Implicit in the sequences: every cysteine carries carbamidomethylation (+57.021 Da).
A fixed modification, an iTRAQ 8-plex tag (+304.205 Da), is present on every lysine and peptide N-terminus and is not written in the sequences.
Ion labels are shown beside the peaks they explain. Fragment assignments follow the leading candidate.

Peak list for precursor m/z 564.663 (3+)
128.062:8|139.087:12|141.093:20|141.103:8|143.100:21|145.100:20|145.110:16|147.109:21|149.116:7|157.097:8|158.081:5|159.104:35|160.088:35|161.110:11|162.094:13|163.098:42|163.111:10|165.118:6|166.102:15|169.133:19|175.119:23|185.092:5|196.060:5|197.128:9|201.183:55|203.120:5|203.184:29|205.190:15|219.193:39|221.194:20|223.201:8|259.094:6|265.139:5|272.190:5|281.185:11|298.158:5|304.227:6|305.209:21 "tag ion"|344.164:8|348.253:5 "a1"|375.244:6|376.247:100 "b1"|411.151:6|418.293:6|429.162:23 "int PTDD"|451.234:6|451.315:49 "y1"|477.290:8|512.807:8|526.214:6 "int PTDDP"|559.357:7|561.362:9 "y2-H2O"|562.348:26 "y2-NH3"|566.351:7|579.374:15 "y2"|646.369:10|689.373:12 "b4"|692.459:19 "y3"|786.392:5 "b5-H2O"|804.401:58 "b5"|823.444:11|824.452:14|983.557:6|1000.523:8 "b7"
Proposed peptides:
1) APTDDPVIQK	99%
Modified residues: only the fixed ones
Elemental formula: C61[13C]14H126N18[15N]2O23
Calculated monoisotopic mass: 1690.9715 Da
Bonds covered: 6 of 9
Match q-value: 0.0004
Protein's organism: Microcystis aeruginosa
Residues the ladder does not order: P2-D4, P6-V7

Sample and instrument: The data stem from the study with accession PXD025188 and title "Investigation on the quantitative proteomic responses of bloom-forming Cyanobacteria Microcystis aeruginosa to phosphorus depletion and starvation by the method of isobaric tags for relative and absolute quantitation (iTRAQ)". organism=Microcystis aeruginosa. Conditions of this sample: strain: FACHB-905; material: cells; medium: BG-11 with varied phosphorus; time: 7 days; mixed conditions: phosphorus 5.4 mg/L (2 replicates), 0.054 mg/L (3 replicates), 0 mg/L (3 replicates); fraction: SCX fraction 5. Protease for the digest: trypsin. Instrument: Q Exactive HF; fragmentation: HCD.